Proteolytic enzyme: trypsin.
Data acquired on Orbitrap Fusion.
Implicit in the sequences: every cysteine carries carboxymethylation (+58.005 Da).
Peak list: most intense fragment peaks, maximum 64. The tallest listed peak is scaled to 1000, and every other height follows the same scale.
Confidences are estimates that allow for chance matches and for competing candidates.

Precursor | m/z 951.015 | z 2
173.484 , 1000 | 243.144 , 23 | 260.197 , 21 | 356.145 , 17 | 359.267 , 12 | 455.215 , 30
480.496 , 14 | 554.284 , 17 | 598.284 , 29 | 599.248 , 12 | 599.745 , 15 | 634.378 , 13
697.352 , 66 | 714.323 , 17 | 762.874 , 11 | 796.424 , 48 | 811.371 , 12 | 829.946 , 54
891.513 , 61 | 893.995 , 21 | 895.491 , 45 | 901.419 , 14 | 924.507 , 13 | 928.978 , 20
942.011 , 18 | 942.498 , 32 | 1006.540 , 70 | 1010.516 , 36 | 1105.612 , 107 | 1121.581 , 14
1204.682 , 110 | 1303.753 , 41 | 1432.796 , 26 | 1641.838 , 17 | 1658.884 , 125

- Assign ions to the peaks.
  260.197: y2; 359.267: y3; 634.378: y6; 891.513: y9; 1006.540: y10; 1105.612: y11; 1204.682: y12; 1303.753: y13; 1432.796: y14; 1658.884: y16; 829.946: y16(2+); 893.995: y17(2+); 243.144: b3; 598.284: b6; 697.352: b7; 796.424: b8; 895.491: b9; 1010.516: b10; 1641.838: b17; 762.874: b16-H2O(2+); 942.011: parent-H2O(2+); 942.498: parent-NH3(2+); 356.145: int. PEE; 455.215: int. PEEV; 554.284: int. PEEVV

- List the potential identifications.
  GGKPEEVVVDGSISSTVLK
Probability: 0.99

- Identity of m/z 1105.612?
  The ion observed at m/z 1105.612 is y11. It represents the last 11 residues (VDGSISSTVLK), charge 1+.

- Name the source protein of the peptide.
  Collagen alpha-1(XIV) chain (A0A480NIR7), residues 392 to 410; the same sequence is also encoded elsewhere (other genes: 19).

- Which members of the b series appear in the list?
  b3, b6, b7, b8, b9, b10 and b17.